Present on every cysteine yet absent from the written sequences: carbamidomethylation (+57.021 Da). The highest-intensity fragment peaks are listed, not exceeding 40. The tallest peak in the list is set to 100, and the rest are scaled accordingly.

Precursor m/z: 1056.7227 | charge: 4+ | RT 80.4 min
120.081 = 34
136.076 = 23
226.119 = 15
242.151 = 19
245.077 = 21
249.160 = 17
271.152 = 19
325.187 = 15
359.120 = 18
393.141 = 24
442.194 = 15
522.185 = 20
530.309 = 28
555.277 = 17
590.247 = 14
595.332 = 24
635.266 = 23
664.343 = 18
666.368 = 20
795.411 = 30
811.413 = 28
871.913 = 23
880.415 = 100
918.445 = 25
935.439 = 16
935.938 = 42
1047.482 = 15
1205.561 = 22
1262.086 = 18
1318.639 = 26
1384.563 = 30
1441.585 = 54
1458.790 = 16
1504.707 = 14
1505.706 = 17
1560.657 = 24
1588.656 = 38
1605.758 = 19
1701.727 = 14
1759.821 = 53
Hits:
- GGRPQVAEDEDDDGFIEDNYIQPGTGELGTEGSRDHFSL as its M+1 isotope [fairly high, 85%]
- other [very low, 15%]
Elemental formula: C178H264N50O70 | Cleavages seen: 16 of 38 | Organism: Homo sapiens | Order taken from the database: G1-R3, P4-V6, D9-D12, E17-Q22, P23-G24, G26-E27, G29-T30, G32-L39
Labelled peaks: imm F = 120.081, imm Y = 136.076, int(PQ) = 226.119, int(IQ) = 242.151, int(ED) = 245.077, b(3) = 271.152, int(PQV) = 325.187, int(EDN) = 359.120, int(DNY) = 393.141, int(PGTGE) = 442.194, int(EDNY) = 522.185, int(PGTGEL) = 555.277, b(6) = 595.332, b(12)^2 = 635.266, b(7) = 666.368, b(8) = 795.411, y(17)-NH3^2 = 871.913, y(17)^2 = 880.415, y(8) = 918.445, y(18)-H2O^2 = 935.439, y(18)-NH3^2 = 935.938, y(9) = 1047.482, y(11) = 1205.561, y(12) = 1318.639, b(13) = 1384.563, b(14) = 1441.585, y(14) = 1504.707, y(14) isotope = 1505.706, a(15) = 1560.657, b(15) = 1588.656, y(15) = 1605.758, b(16) = 1701.727, y(17) = 1759.821

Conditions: The sample was taken from Homo sapiens. Sample conditions: clinical group: histologically normal; time: fetal; material: liver; extract: basic reversed-phase peptide fractionation; method: basic reversed-phase fractionation, LTQ Orbitrap Elite; fraction: 22. Frag. method: HCD.